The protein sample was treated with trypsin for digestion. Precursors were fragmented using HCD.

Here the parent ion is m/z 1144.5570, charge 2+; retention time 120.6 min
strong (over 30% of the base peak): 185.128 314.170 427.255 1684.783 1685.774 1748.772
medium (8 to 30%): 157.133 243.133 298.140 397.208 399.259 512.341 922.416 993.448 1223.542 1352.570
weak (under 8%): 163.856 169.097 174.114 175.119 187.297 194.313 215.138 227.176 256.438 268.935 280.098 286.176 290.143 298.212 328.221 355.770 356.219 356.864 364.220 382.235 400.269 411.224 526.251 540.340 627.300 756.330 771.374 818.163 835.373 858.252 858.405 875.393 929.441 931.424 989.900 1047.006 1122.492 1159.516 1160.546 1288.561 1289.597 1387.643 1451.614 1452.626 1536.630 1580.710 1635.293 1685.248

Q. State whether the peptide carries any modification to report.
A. Yes. Modification list: oxidation on M17.

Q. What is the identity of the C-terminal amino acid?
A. It is arginine (R).

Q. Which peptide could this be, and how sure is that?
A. ALEIIPAEVETEASGNM[Oxidation]NLDR (confidence 99%)

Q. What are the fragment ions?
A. 314.17 b3+, 427.26 b4+, 1685.77 y16-CH4SO+ isotope, 1748.77 y16+, 1684.78 y16-CH4SO+, 185.13 b2+, 399.26 a4+, 157.13 a2+, 298.14 int. PAE, 993.45 y9+, 1352.57 y12+, 922.42 y8+, 243.13 int. LE, 1223.54 y11+, 397.21 int. PAEV, 512.34 a5+, 835.37 y7+, 1122.49 y10+, 1387.64 y13-CH4SO+, 858.41 y8-CH4SO+, 929.44 y9-CH4SO+, 1452.63 y13+ isotope, 526.25 int. PAEVE, 356.22 int. LEI, 540.34 b5+, 1451.61 y13+, 931.42 y17++, 1580.71 y14+, 175.12 y1+, 411.22 int. IPAE, 771.37 y7-CH4SO+, 290.14 y2+, 286.18 a3+, 627.30 int. PAEVET, 215.14 int. LE-CO, 169.10 int. PA, 227.18 int. II

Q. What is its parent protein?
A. Probable nicotinate-nucleotide pyrophosphorylase [carboxylating] (nadC, Q6MJL3, Bdellovibrio bacteriovorus), residues 220 to 240.

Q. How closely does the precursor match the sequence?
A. Taking 1144.5574 as the calculated m/z, the error equals -0.3 ppm.

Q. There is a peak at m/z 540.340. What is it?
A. Assignment for m/z 540.340: b5+, i.e. the first 5 residues (ALEII), charge 1+.